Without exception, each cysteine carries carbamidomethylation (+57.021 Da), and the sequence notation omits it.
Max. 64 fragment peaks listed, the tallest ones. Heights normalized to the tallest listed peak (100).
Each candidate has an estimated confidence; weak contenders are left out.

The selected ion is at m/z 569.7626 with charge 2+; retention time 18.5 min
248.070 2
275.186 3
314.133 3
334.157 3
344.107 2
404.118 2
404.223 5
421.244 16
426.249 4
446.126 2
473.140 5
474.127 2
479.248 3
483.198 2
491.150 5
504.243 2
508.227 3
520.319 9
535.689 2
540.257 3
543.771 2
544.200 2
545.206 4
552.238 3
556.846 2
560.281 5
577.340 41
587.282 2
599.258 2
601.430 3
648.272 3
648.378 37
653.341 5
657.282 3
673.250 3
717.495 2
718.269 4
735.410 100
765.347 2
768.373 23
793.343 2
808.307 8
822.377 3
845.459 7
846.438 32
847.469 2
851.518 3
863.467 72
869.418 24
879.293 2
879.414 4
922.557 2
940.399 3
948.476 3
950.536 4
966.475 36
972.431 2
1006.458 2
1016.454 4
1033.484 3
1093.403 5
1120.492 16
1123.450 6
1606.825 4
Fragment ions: 421.244 -> y3, 520.319 -> y4, 577.340 -> y5, 648.378 -> y6, 735.410 -> y7, 863.467 -> y8, 404.118 -> b3, 491.150 -> b4, 718.269 -> b7, 404.223 -> y3-NH3, 845.459 -> y8-H2O, 846.438 -> y8-NH3, 1006.458 -> y9-NH3, 473.140 -> b4-H2O, 474.127 -> b4-NH3, 248.070 -> a2
Possible peptides:
1) DCQSAGVFVR (confident, 99%)
Mods: only the fixed ones; Monoisotopic mass: 1137.5237 Da; Cleavages seen: 6 of 9; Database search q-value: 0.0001; Protein: Calcium-transporting ATPase (PDIGIT_LOCUS1815, A0A9W4XQC6)

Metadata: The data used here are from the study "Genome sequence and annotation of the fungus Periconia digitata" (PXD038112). The sample under study is from Periconia digitata. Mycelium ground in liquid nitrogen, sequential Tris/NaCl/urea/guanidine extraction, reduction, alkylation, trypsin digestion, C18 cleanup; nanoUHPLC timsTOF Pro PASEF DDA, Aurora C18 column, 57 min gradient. Peptides were produced with trypsin as the protease. Spectra were acquired on timsTOF Pro.